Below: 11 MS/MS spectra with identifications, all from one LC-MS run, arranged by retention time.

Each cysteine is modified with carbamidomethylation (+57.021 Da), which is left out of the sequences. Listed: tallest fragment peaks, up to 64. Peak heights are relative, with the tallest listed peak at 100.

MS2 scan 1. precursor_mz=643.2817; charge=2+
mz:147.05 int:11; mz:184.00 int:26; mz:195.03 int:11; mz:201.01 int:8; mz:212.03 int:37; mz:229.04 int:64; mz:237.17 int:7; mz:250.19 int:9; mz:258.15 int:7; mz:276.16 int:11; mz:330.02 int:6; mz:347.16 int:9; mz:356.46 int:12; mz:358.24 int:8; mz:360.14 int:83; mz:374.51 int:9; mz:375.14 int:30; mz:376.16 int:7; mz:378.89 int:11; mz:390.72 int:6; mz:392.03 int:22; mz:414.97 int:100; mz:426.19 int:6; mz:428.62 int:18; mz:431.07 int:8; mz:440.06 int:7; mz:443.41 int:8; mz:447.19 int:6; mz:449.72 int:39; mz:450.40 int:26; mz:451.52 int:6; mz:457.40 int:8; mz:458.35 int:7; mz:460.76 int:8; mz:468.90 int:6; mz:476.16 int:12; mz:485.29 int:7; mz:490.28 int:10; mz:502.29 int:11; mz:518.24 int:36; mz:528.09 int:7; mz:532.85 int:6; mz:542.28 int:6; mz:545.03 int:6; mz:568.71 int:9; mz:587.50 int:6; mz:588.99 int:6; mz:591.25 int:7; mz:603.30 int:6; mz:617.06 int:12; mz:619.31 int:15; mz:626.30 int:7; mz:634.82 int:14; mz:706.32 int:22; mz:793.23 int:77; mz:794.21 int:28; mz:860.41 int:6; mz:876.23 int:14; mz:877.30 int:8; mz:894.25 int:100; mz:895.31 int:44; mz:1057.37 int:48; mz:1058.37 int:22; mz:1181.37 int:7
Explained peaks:
y1 147.05
a2 201.01
b2-17 212.03
b2 229.04
y2-18 258.15
y2 276.16
y3-17 358.24
y3 or b3-17 375.14
b3 392.03
b4-17 476.16
y4 490.28
y5 619.31
y6 706.32
y7 793.23
y7 M+1 794.21
y8-18 876.23
y8 894.25
y8 M+1 895.31
y9 1057.37
y9 M+1 1058.37
Putative peptide: NNYTSSEDVEK [confident]
Mass error: +1.4 ppm
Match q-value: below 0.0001
Stretches of unproven order: D8-V9

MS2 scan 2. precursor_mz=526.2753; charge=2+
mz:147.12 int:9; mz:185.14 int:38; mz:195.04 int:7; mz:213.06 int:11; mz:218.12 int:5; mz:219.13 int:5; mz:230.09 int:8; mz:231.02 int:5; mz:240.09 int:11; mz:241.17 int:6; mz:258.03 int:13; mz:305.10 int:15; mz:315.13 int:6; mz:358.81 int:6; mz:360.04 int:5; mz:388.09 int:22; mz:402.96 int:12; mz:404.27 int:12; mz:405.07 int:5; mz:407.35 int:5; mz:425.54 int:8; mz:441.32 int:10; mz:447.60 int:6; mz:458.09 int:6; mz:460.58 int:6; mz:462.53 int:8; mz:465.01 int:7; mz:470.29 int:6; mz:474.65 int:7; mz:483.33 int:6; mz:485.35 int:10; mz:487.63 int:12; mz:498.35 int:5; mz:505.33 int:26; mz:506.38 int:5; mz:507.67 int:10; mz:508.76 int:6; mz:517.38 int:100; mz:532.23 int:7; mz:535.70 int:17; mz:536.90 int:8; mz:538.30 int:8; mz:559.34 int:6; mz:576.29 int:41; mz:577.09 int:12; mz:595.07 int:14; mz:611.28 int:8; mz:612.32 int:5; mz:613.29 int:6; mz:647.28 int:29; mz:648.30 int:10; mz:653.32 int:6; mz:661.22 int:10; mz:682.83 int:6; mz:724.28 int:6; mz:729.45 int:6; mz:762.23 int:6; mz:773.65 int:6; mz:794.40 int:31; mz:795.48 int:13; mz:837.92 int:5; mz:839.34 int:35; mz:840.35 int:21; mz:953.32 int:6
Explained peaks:
y1 147.12
y2 218.12
a2 230.09
b2-18 240.09
b2 258.03
y3 305.10
b3-17 388.09
y4 404.27
b4-18 458.09
y5 505.33
y5 M+1 506.38
precursor-18^2 517.38
y6-17 559.34
y6 576.29
y7 647.28
b6 648.30
y8 794.40
y8 M+1 795.48
Putative peptide: QEFAATVSAK [confident]
Mass error: +1.4 ppm
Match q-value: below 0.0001
Stretches of unproven order: Q1-E2

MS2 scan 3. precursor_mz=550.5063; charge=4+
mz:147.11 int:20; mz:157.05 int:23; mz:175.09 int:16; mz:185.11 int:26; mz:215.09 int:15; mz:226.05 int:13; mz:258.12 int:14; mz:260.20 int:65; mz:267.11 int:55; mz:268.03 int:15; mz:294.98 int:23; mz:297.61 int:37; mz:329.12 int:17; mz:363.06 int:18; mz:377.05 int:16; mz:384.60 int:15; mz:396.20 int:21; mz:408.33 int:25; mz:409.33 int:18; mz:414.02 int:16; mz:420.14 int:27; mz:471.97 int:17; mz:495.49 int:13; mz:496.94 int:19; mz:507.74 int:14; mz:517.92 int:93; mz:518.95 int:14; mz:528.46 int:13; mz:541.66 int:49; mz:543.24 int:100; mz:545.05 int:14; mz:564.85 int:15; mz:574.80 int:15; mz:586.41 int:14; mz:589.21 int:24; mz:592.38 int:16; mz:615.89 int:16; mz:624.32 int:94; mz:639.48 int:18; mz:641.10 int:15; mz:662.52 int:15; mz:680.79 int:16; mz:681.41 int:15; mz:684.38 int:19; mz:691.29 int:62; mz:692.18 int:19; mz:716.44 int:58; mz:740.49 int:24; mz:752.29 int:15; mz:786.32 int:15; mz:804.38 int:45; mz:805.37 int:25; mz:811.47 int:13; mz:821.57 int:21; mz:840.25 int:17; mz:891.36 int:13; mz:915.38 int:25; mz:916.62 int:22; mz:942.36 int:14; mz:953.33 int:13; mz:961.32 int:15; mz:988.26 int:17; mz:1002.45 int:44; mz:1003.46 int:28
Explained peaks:
y1 147.11
y2 260.20
b2 267.11
b3-18 396.20
b4 543.24
y11^2 624.32
y12^2 680.79
y13^2 716.44
y7 805.37
y8 942.36
Putative peptide: HEFEPQALTGM[Oxidation]HEDVSDIK [confident]
Mass error: +0.5 ppm
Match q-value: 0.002
Stretches of unproven order: H1-E2, F3-E4, P5-Q6, T9-M11, E13-D17

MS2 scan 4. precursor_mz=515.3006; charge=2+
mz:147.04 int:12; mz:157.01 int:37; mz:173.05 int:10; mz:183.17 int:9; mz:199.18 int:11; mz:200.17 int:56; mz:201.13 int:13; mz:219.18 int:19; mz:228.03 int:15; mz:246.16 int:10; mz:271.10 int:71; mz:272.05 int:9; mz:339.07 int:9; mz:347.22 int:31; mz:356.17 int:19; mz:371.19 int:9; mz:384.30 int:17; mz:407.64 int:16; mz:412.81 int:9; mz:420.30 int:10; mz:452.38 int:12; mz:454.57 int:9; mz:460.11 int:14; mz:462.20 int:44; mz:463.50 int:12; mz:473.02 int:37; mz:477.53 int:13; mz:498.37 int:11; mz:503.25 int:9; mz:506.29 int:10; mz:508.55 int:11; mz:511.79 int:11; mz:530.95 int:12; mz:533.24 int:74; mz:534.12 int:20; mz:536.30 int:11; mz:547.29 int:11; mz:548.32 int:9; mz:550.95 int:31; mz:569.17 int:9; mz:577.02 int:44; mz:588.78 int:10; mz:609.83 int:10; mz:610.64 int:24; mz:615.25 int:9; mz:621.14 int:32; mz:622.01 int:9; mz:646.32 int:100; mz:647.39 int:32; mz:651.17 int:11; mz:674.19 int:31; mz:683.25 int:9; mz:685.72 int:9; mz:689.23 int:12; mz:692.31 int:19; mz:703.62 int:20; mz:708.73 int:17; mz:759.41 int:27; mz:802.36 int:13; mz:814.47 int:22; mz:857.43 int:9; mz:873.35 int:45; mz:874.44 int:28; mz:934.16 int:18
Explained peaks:
y1 147.04
b2 157.01
y2 246.16
b3 271.10
y3 347.22
a4 356.17
b4 384.30
y4 462.20
precursor-18^2 506.29
y5 533.24
y5 M+1 534.12
y6 646.32
y6 M+1 647.39
b7 683.25
y7 759.41
y8 873.35
y8 M+1 874.44
Putative peptide: GVNILADTVK [confident]
Mass error: +0.0 ppm
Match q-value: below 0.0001
Stretches of unproven order: G1-V2

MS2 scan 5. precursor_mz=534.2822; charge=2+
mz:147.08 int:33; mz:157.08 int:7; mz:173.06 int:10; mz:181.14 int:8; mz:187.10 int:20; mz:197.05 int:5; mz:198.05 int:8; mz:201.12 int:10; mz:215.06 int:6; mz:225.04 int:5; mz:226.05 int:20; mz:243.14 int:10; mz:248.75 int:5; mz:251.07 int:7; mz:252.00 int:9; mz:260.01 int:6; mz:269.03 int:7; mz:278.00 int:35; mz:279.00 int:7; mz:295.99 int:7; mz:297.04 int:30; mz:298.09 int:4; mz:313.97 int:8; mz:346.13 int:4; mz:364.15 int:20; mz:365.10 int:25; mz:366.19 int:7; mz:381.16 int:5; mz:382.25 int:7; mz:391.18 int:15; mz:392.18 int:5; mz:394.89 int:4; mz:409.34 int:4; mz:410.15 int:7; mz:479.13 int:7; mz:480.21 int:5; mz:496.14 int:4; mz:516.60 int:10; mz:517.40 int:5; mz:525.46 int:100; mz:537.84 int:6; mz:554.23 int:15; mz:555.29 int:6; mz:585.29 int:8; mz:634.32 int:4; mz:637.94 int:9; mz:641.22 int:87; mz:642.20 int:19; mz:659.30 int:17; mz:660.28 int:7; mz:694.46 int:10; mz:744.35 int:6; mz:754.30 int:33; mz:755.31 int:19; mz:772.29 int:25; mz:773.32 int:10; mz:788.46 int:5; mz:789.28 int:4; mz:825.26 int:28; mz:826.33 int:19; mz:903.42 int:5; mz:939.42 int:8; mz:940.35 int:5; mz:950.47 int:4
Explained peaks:
y1 147.08
a2 215.06
b2-18 225.04
b2-17 226.05
b2 243.14
y2-18 260.01
y2 278.00
b3-18 295.99
b3-17 297.04
b3 313.97
y3 391.18
y3 M+1 392.18
b4-17 410.15
b5-18 496.14
precursor-18^2 525.46
y4 554.23
y4 M+1 555.29
y5 641.22
y5 M+1 642.20
b6-18 659.30
y6 754.30
y6 M+1 755.31
b7-18 772.29
y7 825.26
y7 M+1 826.33
b8-18 903.42
y8 939.42
y8 M+1 940.35
Putative peptide: QNALSYLMK [confident]
Mass error: +1.6 ppm
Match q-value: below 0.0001
Stretches of unproven order: none

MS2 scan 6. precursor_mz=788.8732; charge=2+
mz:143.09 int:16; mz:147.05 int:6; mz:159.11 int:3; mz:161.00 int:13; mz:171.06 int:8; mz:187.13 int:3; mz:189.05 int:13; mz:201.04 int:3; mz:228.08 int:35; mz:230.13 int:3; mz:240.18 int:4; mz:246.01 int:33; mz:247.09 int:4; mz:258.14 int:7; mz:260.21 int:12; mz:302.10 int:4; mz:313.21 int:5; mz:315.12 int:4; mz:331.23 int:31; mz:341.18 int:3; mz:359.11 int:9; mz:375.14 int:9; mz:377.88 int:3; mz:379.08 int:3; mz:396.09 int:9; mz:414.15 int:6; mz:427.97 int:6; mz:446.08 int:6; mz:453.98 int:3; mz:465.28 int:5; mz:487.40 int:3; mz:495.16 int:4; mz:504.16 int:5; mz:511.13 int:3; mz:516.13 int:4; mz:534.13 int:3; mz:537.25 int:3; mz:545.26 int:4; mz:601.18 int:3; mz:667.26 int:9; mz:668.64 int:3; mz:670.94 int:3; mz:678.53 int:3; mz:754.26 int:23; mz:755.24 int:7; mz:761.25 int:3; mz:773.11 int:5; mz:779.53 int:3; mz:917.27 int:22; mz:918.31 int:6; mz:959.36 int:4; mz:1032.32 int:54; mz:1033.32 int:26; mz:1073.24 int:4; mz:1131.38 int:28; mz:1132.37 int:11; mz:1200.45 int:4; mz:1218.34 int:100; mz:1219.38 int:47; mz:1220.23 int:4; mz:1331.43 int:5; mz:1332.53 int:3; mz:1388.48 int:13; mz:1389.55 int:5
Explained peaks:
y1 147.05
a2 161.00
b2-18 171.06
b2 189.05
b3-18 228.08
b3 246.01
y2 260.21
b4-18 341.18
b4 359.11
y3 375.14
b5 446.08
y4 504.16
b6 545.26
y5 667.26
y6 754.26
y6 M+1 755.24
y7 917.27
y7 M+1 918.31
y8 1032.32
y8 M+1 1033.32
b10 1073.24
y9 1131.38
y9 M+1 1132.37
y10-18 1200.45
y10 1218.34
y10 M+1 1219.38
y12 1388.48
y12 M+1 1389.55
Putative peptide: TSGISVDYSYEDLK [confident]
Mass error: +0.9 ppm
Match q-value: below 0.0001
Stretches of unproven order: T1-S2

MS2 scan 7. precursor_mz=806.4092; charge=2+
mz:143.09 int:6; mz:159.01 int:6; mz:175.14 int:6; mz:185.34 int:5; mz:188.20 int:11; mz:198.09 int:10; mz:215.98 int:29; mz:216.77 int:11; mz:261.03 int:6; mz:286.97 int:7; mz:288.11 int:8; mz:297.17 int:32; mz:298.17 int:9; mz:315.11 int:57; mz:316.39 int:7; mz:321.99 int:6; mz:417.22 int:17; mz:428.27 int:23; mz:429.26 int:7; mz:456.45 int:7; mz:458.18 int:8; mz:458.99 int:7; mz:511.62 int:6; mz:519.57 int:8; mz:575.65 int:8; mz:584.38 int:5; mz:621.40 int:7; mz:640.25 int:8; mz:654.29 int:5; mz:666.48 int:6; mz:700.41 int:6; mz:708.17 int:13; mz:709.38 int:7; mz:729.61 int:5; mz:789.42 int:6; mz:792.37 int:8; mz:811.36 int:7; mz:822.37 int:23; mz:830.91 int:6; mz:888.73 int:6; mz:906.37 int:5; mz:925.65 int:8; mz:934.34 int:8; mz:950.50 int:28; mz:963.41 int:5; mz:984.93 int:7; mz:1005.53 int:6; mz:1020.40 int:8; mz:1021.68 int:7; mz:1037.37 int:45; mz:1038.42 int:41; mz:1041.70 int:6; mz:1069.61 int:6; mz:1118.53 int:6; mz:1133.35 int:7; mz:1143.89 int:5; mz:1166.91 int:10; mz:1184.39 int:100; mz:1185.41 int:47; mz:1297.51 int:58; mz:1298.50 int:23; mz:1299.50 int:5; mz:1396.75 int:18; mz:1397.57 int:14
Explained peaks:
y1 175.14
a2 188.20
b2-18 198.09
b2 215.98
a3 286.97
y2 288.11
b3-18 297.17
b3 315.11
y3 417.22
b4 428.27
b4 M+1 429.26
y9^2 519.57
y5 621.40
y11-18^2 640.25
y6 708.17
y7 822.37
y8 950.50
a9 963.41
y9-17 or a10 1020.40
y9 1037.37
y10 1184.39
y10 M+1 1185.41
y11 1297.51
y11 M+1 1298.50
y12 1396.75
y12 M+1 1397.57
Putative peptide: NTVIFSQNSGFEIR [confident]
Mass error: -0.9 ppm
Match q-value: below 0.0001
Stretches of unproven order: N1-T2, G10-F11

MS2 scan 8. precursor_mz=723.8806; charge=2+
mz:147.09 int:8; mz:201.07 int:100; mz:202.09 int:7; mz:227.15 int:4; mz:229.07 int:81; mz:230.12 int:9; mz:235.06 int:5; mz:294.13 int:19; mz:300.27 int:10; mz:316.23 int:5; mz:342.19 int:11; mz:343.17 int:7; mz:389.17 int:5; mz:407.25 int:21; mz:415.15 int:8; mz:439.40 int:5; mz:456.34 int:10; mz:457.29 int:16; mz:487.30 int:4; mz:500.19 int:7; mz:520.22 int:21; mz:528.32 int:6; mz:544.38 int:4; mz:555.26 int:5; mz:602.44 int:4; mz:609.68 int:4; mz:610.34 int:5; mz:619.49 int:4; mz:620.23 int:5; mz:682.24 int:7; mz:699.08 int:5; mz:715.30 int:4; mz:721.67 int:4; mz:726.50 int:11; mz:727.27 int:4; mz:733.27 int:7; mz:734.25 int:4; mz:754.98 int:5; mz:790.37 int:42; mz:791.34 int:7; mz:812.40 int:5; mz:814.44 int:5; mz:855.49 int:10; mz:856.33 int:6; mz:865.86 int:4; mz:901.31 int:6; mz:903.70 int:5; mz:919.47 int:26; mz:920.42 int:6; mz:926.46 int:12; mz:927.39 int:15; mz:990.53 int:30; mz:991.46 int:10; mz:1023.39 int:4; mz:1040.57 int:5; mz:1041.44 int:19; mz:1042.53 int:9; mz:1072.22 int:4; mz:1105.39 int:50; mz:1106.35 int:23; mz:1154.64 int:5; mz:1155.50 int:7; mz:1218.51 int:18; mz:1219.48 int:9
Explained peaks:
y1 147.09
a2 201.07
b2 229.07
y2 294.13
b3 342.19
y3-18 389.17
y3 407.25
b4 457.29
a5 500.19
y4 520.22
b5 528.32
y5 619.49
y7 790.37
y7 M+1 791.34
y8 919.47
y8 M+1 920.42
b9 927.39
y9 990.53
y9 M+1 991.46
b10-17 1023.39
b10 1040.57
y10 1105.39
y10 M+1 1106.35
y11 1218.51
y11 M+1 1219.48
Putative peptide: DILDAEGNVLLM[Oxidation]K [confident]
Mass error: +2.1 ppm
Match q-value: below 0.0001
Stretches of unproven order: D1-I2, G7-N8

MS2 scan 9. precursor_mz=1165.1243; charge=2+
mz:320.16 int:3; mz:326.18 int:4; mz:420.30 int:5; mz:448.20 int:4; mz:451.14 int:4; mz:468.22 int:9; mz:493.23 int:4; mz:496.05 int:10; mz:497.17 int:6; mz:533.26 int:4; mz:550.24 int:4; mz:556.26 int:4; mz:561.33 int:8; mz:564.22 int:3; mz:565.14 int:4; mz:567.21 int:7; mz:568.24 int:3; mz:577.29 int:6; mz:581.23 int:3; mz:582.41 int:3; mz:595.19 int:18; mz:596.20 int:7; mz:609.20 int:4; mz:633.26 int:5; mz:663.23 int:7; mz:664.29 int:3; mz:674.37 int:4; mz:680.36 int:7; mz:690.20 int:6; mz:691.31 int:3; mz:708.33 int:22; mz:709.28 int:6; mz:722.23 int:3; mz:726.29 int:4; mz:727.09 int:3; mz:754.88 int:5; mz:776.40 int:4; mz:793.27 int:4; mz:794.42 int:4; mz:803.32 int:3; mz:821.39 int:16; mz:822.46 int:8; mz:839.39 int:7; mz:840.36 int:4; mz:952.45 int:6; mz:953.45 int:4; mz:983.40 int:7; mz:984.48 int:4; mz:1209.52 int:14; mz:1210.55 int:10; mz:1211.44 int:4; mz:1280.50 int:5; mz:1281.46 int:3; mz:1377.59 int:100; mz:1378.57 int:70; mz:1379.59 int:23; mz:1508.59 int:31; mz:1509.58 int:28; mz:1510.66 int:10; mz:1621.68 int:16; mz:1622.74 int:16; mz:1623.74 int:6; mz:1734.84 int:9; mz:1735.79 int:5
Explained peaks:
y5-17 or a5 468.22
b5 496.05
y6 556.26
a6 567.21
b6 595.19
b6 M+1 596.20
b7-18 690.20
b7-18 M+1 691.31
b7 708.33
b7 M+1 709.28
y16^2 754.88
a8 793.27
b8-18 803.32
b8 821.39
b8 M+1 822.46
b9 952.45
b9 M+1 953.45
y11 983.40
y11 M+1 984.48
y13 1209.52
y13 M+1 1210.55
y14 1280.50
y14 M+1 1281.46
y15 1377.59
y15 M+1 1378.57
y16 1508.59
y16 M+1 1509.58
y17 1621.68
y17 M+1 1622.74
y18 1734.84
y18 M+1 1735.79
Putative peptide: FGAGYVIIMPAPEGTGVLAGGPVR [probable]
Mass error: +1.7 ppm
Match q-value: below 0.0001
Stretches of unproven order: F1-Y5, P12-E13, G14-L18, A19-R24

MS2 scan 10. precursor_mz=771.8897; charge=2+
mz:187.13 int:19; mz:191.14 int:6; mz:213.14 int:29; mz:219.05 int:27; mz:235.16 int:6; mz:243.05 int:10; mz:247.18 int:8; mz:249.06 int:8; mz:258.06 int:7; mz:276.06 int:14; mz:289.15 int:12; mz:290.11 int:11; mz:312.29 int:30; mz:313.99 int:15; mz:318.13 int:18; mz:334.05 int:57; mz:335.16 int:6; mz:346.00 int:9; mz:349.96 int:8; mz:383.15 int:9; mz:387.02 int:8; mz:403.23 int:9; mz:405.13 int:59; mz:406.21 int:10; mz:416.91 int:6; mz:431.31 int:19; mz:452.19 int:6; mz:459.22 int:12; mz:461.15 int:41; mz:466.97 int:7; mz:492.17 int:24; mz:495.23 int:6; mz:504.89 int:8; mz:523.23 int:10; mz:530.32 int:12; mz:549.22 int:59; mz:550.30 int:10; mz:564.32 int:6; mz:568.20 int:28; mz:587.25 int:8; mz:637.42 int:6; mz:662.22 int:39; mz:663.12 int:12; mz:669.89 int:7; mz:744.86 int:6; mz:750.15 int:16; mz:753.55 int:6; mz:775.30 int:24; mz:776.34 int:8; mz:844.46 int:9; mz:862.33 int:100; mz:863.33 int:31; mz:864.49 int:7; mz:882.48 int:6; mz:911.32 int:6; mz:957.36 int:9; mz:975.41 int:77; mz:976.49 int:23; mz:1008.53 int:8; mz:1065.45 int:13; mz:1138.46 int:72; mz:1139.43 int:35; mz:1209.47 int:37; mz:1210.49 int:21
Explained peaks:
y2-18 258.06
y2 276.06
b3 334.05
y3 or b4 405.13
y4 492.17
y5 549.22
y5 M+1 550.30
b5 568.20
y6 662.22
y6 M+1 663.12
y12-18^2 669.89
y7 775.30
y7 M+1 776.34
y8 862.33
y8 M+1 863.33
y9-18 957.36
y9 975.41
y9 M+1 976.49
y10 or b11 1138.46
y11 1209.47
y11 M+1 1210.49
Putative peptide: DAFAYLSIIGSEEK [confident]
Mass error: +2.3 ppm
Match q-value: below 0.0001
Stretches of unproven order: D1-F3, A4-Y5, S11-E12, E13-K14

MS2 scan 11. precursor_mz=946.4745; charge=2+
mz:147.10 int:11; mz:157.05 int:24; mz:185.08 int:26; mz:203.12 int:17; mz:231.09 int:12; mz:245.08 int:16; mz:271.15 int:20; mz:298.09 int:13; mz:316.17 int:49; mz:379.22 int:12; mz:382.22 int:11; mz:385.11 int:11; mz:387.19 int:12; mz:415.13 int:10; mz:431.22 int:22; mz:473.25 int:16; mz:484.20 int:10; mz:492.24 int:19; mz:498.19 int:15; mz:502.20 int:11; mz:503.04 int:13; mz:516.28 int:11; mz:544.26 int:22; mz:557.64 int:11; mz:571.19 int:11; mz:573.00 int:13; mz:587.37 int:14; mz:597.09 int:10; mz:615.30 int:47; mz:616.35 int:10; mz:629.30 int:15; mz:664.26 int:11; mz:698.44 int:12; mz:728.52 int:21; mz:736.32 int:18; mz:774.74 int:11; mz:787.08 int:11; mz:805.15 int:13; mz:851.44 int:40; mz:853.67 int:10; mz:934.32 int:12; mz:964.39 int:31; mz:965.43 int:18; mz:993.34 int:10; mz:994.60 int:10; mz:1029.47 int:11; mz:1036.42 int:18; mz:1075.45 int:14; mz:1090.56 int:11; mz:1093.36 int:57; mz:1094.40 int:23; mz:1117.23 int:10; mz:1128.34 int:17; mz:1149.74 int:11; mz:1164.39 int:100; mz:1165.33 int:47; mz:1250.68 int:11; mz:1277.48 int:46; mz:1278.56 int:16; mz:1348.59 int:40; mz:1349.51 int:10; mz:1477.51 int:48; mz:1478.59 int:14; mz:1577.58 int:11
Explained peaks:
y1 147.10
a2 157.05
b2 185.08
b3-18 298.09
b3 316.17
y3 379.22
a4 387.19
b4 415.13
y4 492.24
a5 516.28
b5 544.26
a6 587.37
b6 615.30
b6 M+1 616.35
y6 736.32
y7 851.44
y8 964.39
y8 M+1 965.43
y9-18 1075.45
y9 1093.36
y9 M+1 1094.40
y10 1164.39
y10 M+1 1165.33
y11 1277.48
y11 M+1 1278.56
y12 1348.59
y12 M+1 1349.51
y13 1477.51
y13 M+1 1478.59
Putative peptide: AIMVEAIAELDEDLTMK [confident]
Mass error: +1.4 ppm
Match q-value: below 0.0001
Stretches of unproven order: A1-I2, E12-D13, T15-M16

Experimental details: The sample derives from Filifactor alocis. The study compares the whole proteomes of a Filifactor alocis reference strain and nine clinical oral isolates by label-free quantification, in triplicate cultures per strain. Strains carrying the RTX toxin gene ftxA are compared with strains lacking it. Plate-grown cells (FAA, anaerobic, 3 days) suspended in PBS, digested with PreOmics iST kit; nano-LC C18 (EASY-Spray) 110 min gradient, Orbitrap Fusion DDA, HCD ion trap MS/MS; pooled reference sample for Progenesis label-free quantification. The sample: material: cells; medium: fastidious anaerobe agar; time: 3 days; extract: tryptic digest (PreOmics iST). The sample was digested using trypsin. Fragmentation was carried out by HCD, with Orbitrap Fusion as the instrument. Fragment masses are of low resolution, good to about 0.5 m/z.